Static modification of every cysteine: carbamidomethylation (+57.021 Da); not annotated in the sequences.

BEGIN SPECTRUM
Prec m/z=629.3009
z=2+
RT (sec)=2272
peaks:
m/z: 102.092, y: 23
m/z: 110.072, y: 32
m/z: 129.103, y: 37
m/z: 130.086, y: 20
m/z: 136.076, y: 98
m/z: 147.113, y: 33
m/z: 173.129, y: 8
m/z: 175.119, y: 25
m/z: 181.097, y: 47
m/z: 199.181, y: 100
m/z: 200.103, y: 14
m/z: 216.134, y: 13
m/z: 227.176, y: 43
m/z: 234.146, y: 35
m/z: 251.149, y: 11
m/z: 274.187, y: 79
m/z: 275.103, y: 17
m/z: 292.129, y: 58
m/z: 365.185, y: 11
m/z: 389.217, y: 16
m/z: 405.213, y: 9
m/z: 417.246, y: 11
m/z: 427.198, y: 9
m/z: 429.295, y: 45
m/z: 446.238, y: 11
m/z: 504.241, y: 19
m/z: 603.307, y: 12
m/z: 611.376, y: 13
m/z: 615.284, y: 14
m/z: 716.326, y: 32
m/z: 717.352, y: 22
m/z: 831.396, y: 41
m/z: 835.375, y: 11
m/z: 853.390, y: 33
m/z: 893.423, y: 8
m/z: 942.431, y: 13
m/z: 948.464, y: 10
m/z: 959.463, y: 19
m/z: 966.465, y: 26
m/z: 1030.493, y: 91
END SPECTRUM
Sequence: YQLHTSYMSK
Probability: 0.99
Formula: C56H84N14O17S; Calculated monoisotopic mass: 1256.5860 Da; Precursor mass error: +1.0 ppm; Bond coverage: 7 of 9; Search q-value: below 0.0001; Measured neutral mass: 1256.587 Da
Annotation: y1 +K 147.113; y2 +S 234.146; y3 +M 365.185; y5 +SY 615.284; y6 +T 716.326; y7 +H 853.390; y7^2+ 427.198; y8 +L 966.465; b2 +YQ 292.129; b3 +L 405.213; b7 893.423; y1-H2O 129.103; y1-NH3 130.086; y2-H2O 216.134; y7-H2O 835.375; y8-H2O 948.464; b2-NH3 275.103; internal-LH 251.149; imm H 110.072; imm Y 136.076
Looks chimeric with: IIAQNNVDDVR (2+, m/z 628.83): y1 175.119; b2 227.176; y2 274.187; y3 389.217; y4 504.241; y5 603.307; y6 717.352; y7 831.396; y9 1030.493

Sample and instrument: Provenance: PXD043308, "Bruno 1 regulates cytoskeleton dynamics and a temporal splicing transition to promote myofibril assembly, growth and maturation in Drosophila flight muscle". Origin (species): Drosophila melanogaster. Experimental condition: material: flight muscle. Cleavage enzyme: trypsin. The instrument was Q Exactive HF, and the fragmentation method was HCD.